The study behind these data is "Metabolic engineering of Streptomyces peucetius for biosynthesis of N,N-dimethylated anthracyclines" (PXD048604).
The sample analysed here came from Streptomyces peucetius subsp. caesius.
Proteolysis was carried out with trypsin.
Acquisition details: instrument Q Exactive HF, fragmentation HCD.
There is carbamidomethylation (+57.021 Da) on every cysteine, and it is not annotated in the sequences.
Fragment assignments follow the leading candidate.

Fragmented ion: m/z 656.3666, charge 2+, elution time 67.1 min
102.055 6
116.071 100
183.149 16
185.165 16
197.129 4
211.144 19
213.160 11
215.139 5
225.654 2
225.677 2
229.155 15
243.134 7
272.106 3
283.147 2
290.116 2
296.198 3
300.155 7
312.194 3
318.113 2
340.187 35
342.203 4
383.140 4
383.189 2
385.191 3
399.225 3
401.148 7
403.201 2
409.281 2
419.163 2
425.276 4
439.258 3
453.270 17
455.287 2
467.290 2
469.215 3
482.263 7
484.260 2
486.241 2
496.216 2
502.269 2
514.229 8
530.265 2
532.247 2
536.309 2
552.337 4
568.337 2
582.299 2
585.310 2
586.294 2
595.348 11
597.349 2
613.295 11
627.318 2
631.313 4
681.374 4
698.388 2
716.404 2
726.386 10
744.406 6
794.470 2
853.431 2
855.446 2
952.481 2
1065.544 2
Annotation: 116.071 -> y1+ +P; 229.155 -> y2+ +L; 568.337 -> y5+ +PLE; 213.160 -> b2+ +VL; 342.203 -> b3+ +E; 399.225 -> b4+ +G; 530.265 -> b5+ +M; 631.313 -> b6+ +T; 211.144 -> y2-H2O+; 340.187 -> y3-H2O+; 453.270 -> y4-H2O+; 726.386 -> b7-H2O+; 185.165 -> a2+; 502.269 -> a5+; 197.129 -> internal TI-H2O; 215.139 -> internal TI; 243.134 -> internal LE; 272.106 -> internal GMT-H2O; 290.116 -> internal GMT; 300.155 -> internal LEG; 312.194 -> internal TIP; 318.113 -> internal EGM; 403.201 -> internal GMTI; 419.163 -> internal EGMT; 425.276 -> internal TIPL; 102.055 -> Imm-E
Peptide call: VLEGMTIPLELP
How sure: 99%
Elemental formula: C60H102N12O18S | Monoisotopic mass: 1310.7156 Da | Precursor mass error: +2.3 ppm | Intensity explained: 68% | Observed mass: 1310.719 Da | Order not shown by the fragments: V1-L2, P8-E10